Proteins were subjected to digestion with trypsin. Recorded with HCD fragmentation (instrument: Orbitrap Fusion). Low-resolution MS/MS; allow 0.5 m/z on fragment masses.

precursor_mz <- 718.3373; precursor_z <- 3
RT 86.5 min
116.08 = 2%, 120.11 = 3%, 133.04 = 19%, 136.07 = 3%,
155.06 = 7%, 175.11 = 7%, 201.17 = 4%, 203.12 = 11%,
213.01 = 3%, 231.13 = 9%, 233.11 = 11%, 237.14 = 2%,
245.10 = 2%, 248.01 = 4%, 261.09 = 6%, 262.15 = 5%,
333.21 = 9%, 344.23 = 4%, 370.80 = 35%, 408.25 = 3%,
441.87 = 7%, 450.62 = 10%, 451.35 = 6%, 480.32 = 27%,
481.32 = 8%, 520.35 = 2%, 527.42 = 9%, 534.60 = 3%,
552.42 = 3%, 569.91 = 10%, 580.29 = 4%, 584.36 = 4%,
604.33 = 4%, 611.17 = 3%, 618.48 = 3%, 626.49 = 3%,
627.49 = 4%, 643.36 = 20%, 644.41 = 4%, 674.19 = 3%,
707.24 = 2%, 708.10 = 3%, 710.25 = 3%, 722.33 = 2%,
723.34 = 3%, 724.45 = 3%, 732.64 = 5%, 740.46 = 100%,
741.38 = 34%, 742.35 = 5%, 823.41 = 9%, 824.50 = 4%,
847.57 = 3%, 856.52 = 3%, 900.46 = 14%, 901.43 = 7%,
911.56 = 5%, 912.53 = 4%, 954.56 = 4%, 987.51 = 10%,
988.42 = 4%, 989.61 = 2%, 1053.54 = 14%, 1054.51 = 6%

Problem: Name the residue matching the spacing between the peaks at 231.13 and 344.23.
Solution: Observed 113.10, residue mass 113.08, matched to leucine or isoleucine (L/I).

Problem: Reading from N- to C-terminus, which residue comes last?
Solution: Arginine (R)

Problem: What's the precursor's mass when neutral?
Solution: 2151.990 Da [(m/z − 1.00728) × 3].

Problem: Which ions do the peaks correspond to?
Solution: y1 = 175.11, y3 = 333.21, y4 = 480.32, y5 = 643.36, y6 = 740.46, y6²⁺ = 370.80, y7 = 900.46, y7²⁺ = 450.62, y8 = 987.51, b2 = 231.13, b3 = 344.23, b5 = 580.29, b7 = 823.41, b9 = 1053.54, b9²⁺ = 527.42, b11²⁺ = 627.49, y6-NH3 = 723.34, a2 = 203.12, a5 = 552.42, imm. F = 120.11, imm. Y = 136.07, y4 iso1 = 481.32, y5 iso1 = 644.41, y6 iso1 = 741.38, b7 iso1 = 824.50, y7 iso1 = 901.43, y8 iso1 = 988.42, b9 iso1 = 1054.51

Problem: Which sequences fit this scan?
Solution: VMIVHGWDDLSC[Carbamidomethyl]PYFASR
Reliability: confident

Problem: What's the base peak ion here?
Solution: The peak at m/z 740.46 belongs to y6, i.e. the last 6 residues (PYFASR), charge 1+.

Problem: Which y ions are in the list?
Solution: y1, y3, y4, y5, y6, y7 and y8.